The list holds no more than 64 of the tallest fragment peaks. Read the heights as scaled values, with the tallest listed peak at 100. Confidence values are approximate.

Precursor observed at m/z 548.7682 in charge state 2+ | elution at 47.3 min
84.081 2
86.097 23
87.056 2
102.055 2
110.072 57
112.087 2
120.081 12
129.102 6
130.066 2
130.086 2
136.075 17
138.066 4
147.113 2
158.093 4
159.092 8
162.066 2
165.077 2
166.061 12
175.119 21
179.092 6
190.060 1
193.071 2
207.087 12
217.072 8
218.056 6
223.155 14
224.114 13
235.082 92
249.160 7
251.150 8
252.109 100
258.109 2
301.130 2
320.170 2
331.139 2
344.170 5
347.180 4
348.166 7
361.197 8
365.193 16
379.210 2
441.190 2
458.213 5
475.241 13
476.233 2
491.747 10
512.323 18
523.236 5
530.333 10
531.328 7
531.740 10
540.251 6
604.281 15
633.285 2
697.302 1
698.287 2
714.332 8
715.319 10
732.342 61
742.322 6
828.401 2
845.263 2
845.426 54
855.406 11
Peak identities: y1 +R (175.119); y2 +W (361.197); y3 +N (475.241); y4 +E (604.281); y5 +Q (732.342); y6 +I (845.426); y7++ +H (491.747); b2 +NH (252.109); b3 +I (365.193); y1-NH3 (158.093); y2-NH3 (344.170); y3-NH3 (458.213); y5-H2O (714.332); y5-NH3 (715.319); y6-NH3 (828.401); b2-NH3 (235.082); b3-H2O (347.180); b3-NH3 (348.166); a1 (87.056); a2 (224.114); p-NH3++ (540.251); internal HI-CO (223.155); internal HI (251.150); internal QE (258.109); internal NW (301.130); internal HIQ (379.210); imm. L/I (86.097); imm. E (102.055); imm. H (110.072); imm. R-NH3 (112.087); imm. W (159.092)
Candidates: {"NHIQENWR": "very high"}
Formula: C47H69N17O14
Bonds covered: 7 of 7
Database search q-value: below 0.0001
Order not shown by the fragments: none

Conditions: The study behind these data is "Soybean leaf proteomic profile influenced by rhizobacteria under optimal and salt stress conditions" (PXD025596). Taxon: Glycine max. Soybean seeds were inoculated with the rhizobacteria Rhizobium sp. SL42, Hydrogenophaga sp. SL48, or both, with or without Bradyrhizobium japonicum, and grown under optimal or 150 mM NaCl conditions. Leaf proteomes were compared between inoculated and control plants to study growth promotion and salt stress responses. Recorded for this sample: material: leaf; setting: growth chamber, vermiculite; time: 28 days after planting. Protein cleavage by trypsin. Mass spectrometer used: Q Exactive HF.